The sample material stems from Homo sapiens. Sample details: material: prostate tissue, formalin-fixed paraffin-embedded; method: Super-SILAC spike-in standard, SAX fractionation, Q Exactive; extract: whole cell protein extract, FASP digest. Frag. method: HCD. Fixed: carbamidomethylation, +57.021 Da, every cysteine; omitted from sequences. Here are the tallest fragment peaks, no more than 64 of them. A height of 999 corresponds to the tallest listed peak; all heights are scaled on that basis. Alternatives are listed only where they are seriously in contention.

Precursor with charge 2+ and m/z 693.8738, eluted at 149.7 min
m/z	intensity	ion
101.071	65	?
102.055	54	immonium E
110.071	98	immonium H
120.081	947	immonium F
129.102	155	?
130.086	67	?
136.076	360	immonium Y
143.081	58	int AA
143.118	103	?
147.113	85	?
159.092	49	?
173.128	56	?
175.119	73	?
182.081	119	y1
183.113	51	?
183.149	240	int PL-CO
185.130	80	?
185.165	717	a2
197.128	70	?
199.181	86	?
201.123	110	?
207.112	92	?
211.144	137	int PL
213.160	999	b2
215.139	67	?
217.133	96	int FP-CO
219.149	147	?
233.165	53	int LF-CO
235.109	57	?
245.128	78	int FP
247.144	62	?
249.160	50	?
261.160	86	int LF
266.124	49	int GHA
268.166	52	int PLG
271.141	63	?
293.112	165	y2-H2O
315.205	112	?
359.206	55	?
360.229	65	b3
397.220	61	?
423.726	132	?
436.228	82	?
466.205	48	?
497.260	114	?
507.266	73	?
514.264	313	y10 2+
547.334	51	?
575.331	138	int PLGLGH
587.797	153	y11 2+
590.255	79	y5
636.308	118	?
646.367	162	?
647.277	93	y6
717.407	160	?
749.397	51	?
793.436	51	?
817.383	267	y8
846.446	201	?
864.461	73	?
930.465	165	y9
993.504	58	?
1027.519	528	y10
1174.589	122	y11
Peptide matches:
1) VLFPLGLGHAAEY	99%
Monoisotopic mass: 1385.7343 Da
Intensity explained: 66%
Protein match: Ubiquinone biosynthesis monooxygenase COQ6, mitochondrial (COQ6, Q9Y2Z9)
Protein positions: 344-356
Taxon: Homo sapiens
Measured neutral mass: 1385.733 Da